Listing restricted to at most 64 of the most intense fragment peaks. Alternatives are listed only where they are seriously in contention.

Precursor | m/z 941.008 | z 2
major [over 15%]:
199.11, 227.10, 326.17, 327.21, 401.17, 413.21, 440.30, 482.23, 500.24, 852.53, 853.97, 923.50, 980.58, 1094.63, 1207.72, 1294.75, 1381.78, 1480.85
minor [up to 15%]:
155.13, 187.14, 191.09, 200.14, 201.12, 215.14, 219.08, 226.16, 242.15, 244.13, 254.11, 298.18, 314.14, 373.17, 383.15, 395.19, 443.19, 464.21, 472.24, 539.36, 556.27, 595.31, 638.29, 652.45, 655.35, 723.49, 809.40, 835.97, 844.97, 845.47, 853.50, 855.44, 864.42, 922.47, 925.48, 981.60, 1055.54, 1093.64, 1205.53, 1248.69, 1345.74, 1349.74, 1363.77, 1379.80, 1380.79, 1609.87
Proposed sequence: SSPEVSSINQEALVLTAK[Label:13C(6)15N(2)] (secure, 99%)
Formula: C74[13C]6H137N19[15N]2O30 | Calculated monoisotopic mass: 1879.9982 Da | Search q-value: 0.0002 | Source protein: Chromatin accessibility complex protein 1 (CHRAC1, Q9NRG0) | Organism: Homo sapiens | Observed mass: 1880.001 Da | Order taken from the database: none
Peak labels:
mz,ion
155.13,y1
226.16,y2
327.21,y3
440.30,y4
539.36,y5
652.45,y6
723.49,y7
852.53,y8
980.58,y9
1094.63,y10
1207.72,y11
1294.75,y12
1381.78,y13
1480.85,y14
1609.87,y15
853.97,y16²⁺
401.17,b4
500.24,b5
1363.77,y13-H2O
844.97,y16-H2O²⁺
845.47,y16-NH3²⁺
254.11,b3-H2O
383.15,b4-H2O
482.23,b5-H2O
244.13,a3
373.17,a4
472.24,a5
187.14,internal LT-CO
199.11,internal PE-CO
201.12,internal SI
215.14,internal LT
227.10,internal PE
314.14,internal SPE
326.17,internal PEV
413.21,internal SPEV
443.19,internal NQEA

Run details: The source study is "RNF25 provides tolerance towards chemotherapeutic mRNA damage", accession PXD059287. Origin (species): Homo sapiens. The sample: strain: HAP1; material: cells; dose: 5 µM; time: 4 hours; extract: diGly (ubiquitin remnant) peptide enrichment. The proteins underwent trypsin digestion. Mass spectrometer: Q Exactive Plus. Fragmentation method: HCD.